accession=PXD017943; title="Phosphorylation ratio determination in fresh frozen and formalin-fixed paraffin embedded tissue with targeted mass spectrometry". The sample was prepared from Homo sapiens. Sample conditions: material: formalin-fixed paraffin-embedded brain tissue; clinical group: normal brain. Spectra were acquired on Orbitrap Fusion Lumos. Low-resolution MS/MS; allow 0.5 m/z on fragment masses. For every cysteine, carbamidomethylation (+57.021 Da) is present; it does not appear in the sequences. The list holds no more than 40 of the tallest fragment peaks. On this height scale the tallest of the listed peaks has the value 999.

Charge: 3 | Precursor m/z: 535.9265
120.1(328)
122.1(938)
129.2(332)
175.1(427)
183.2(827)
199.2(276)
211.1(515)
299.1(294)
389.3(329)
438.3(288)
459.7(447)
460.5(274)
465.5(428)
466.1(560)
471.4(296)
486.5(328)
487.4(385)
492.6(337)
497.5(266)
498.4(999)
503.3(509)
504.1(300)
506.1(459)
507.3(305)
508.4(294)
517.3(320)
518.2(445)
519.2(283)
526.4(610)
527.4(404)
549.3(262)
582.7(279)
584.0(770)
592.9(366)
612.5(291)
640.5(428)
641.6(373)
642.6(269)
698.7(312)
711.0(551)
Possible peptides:
1) LPISSSTS[Phospho]NLHVDR, 40%
2) LPISSS[Phospho]TSNLHVDR, 30%
3) LPISSST[Phospho]SNLHVDR, 15%
4) LPISS[Phospho]STSNLHVDR, 10%
Positional isomers that this scan does not fully resolve.
Precursor neutral mass: 1604.758 Da
Peak labels (best match): 175.1 is y1, 389.3 is y3, 526.4 is y4, 698.7 is y12 2+, 498.4 is b5, 549.3 is y10-H3PO4 2+, 183.2 is a2, 503.3 is parent-H3PO4 3+